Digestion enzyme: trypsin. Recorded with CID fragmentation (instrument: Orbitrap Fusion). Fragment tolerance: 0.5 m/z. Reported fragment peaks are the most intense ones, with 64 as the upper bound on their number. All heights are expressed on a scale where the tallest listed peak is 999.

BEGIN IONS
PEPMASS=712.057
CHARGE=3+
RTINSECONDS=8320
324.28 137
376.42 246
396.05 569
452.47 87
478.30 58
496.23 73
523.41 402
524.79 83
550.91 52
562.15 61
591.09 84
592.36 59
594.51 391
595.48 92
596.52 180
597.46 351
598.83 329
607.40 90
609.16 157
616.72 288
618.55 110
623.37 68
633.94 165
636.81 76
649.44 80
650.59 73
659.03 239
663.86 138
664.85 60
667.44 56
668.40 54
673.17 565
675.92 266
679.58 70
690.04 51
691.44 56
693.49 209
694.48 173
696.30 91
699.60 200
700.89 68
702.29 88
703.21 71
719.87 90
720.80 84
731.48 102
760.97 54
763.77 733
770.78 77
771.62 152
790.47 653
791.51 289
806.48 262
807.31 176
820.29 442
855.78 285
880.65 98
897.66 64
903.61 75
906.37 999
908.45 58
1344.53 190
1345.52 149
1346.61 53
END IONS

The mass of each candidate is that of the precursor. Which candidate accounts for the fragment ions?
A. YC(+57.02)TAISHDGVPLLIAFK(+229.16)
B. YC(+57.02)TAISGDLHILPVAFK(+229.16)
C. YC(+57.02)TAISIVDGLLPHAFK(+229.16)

Answer: B, YC(+57.02)TAISGDLHILPVAFK(+229.16).

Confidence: very strong, 99%
Annotated peaks: {"y1": 376.42, "y2": 523.41, "y3": 594.51, "y4": 693.49, "y5": 790.47, "y5(2+)": 396.05, "y6": 903.61, "y6(2+)": 452.47, "y9(2+)": 633.94, "y10(2+)": 691.44, "y11(2+)": 719.87, "y12(2+)": 763.77, "y13(2+)": 820.29, "y14(2+)": 855.78, "y15(2+)": 906.37, "b2": 324.28, "b4": 496.23, "b5": 609.16, "b6": 696.30, "b11(2+)": 616.72, "b12": 1344.53, "b12(2+)": 673.17, "b14(2+)": 770.78, "b15(2+)": 806.48, "b4-H2O": 478.30, "b10-H2O(2+)": 550.91, "b11-H2O(2+)": 607.40, "b12-H2O(2+)": 663.86, "y3 isotope": 595.48, "y5 isotope": 791.51, "b12 isotope": 1345.52}